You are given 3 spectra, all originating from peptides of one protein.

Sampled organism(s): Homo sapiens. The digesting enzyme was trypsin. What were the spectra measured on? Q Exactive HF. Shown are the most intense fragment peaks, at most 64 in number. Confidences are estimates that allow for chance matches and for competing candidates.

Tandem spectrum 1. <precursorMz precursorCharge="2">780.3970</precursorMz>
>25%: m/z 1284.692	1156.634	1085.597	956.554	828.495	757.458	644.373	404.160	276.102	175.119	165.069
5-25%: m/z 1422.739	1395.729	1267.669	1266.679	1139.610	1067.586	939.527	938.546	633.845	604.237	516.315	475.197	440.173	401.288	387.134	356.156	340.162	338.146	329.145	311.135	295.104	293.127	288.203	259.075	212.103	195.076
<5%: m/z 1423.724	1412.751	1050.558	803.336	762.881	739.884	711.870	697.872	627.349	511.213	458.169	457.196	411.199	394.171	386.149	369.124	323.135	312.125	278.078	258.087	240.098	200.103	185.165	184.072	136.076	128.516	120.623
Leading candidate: M(ox)QQAEQALQDILR (99%)
Peaks accounted for: 175.119 is y(1)+; 288.203 is y(2)+; 401.288 is y(3)+; 516.315 is y(4)+; 644.373 is y(5)+; 757.458 is y(6)+; 828.495 is y(7)+; 956.554 is y(8)+; 1085.597 is y(9)+; 1156.634 is y(10)+; 1284.692 is y(11)+; 1412.751 is y(12)+; 276.102 is b(2)+; 404.160 is b(3)+; 475.197 is b(4)+; 604.237 is b(5)+; 803.336 is b(7)+; 627.349 is y(5)-NH3+; 938.546 is y(8)-H2O+; 939.527 is y(8)-NH3+; 1067.586 is y(9)-H2O+; 1139.610 is y(10)-NH3+; 1266.679 is y(11)-H2O+; 1267.669 is y(11)-NH3+; 633.845 is y(11)-H2O++; 1395.729 is y(12)-NH3+; 697.872 is y(12)-H2O++; 212.103 is b(2)-CH4SO+; 259.075 is b(2)-NH3+; 340.162 is b(3)-CH4SO+; 386.149 is b(3)-H2O+; 387.134 is b(3)-NH3+; 411.199 is b(4)-CH4SO+; 458.169 is b(4)-NH3+; 200.103 is int(QA); 311.135 is int(QAE-H2O); 329.145 is int(QAE)

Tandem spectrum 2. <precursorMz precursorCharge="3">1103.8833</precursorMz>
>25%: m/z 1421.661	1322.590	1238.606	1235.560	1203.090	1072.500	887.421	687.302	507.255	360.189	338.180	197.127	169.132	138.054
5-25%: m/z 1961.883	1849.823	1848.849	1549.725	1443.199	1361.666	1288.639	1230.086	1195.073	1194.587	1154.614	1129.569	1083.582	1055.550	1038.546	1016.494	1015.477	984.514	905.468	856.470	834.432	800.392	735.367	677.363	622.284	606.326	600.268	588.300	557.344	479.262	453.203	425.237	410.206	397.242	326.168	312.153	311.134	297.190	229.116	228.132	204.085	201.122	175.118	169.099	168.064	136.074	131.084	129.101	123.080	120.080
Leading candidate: LDPVYFVAPAKFLGNQQVSYGQSLSFDYR (90%)
Peaks accounted for: 175.118 is y(1)+; 338.180 is y(2)+; 453.203 is y(3)+; 600.268 is y(4)+; 687.302 is y(5)+; 800.392 is y(6)+; 887.421 is y(7)+; 1015.477 is y(8)+; 1072.500 is y(9)+; 1235.560 is y(10)+; 1322.590 is y(11)+; 1421.661 is y(12)+; 1549.725 is y(13)+; 1848.849 is y(16)+; 1203.090 is y(21)++; 1238.606 is y(22)++; 1361.666 is y(24)++; 1443.199 is y(25)++; 229.116 is b(2)+; 326.168 is b(3)+; 425.237 is b(4)+; 588.300 is b(5)+; 735.367 is b(6)+; 834.432 is b(7)+; 905.468 is b(8)+; 1194.587 is y(21)-NH3++; 1230.086 is y(22)-NH3++; 984.514 is b(9)-H2O+; 1055.550 is b(10)-H2O+; 201.122 is a(2)+; 397.242 is a(4)+; 169.132 is int(PV-CO); 197.127 is int(PV); 228.132 is int(QV); 297.190 is int(PAK); 311.134 is int(YF); 312.153 is int(DPV); 360.189 is int(PVY); 410.206 is int(VYF); 507.255 is int(PVYF); 557.344 is int(PAKFL); 606.326 is int(PVYFV); 677.363 is int(PVYFVA); 120.080 is F immonium; 136.074 is Y immonium

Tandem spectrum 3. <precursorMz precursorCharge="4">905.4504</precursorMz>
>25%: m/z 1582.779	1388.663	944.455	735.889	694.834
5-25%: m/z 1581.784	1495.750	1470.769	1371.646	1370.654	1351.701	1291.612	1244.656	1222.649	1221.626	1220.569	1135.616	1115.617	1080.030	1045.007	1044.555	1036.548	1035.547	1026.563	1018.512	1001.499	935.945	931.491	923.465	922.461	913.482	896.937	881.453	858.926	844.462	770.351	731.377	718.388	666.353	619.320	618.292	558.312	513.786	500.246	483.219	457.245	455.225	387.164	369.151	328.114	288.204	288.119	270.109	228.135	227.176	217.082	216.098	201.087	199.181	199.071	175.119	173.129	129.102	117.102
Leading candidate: LITQM(ox)QLSLAESEASLGNTNIPASDHYVGPNGFK (99%)
Peaks accounted for: 619.320 is y(6)+; 718.388 is y(7)+; 881.453 is y(8)+; 1018.512 is y(9)+; 1220.569 is y(11)+; 1291.612 is y(12)+; 1388.663 is y(13)+; 694.834 is y(13)++; 858.926 is y(16)++; 944.455 is y(18)++; 1080.030 is y(21)++; 227.176 is b(2)+; 731.377 is b(6)+; 844.462 is b(7)+; 931.491 is b(8)+; 1115.617 is b(10)+; 1244.656 is b(11)+; 129.102 is y(1)-H2O+; 1370.654 is y(13)-H2O+; 1371.646 is y(13)-NH3+; 935.945 is y(18)-NH3++; 913.482 is b(8)-H2O+; 1026.563 is b(9)-H2O+; 199.181 is a(2)+; 199.071 is int(ES-H2O); 201.087 is int(AE); 216.098 is int(NT); 217.082 is int(ES); 228.135 is int(NI); 270.109 is int(AES-H2O); 288.119 is int(AES); 387.164 is int(GNTN)

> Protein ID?
Laminin subunit gamma-2 (LAMC2, Q13753).

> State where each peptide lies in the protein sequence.
LDPVYFVAPAKFLGNQQVSYGQSLSFDYR (246-274), MQQAEQALQDILR (653-665), LITQMQLSLAESEASLGNTNIPASDHYVGPNGFK (722-755).

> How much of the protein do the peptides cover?
76 of the 1193 residues, or 6%.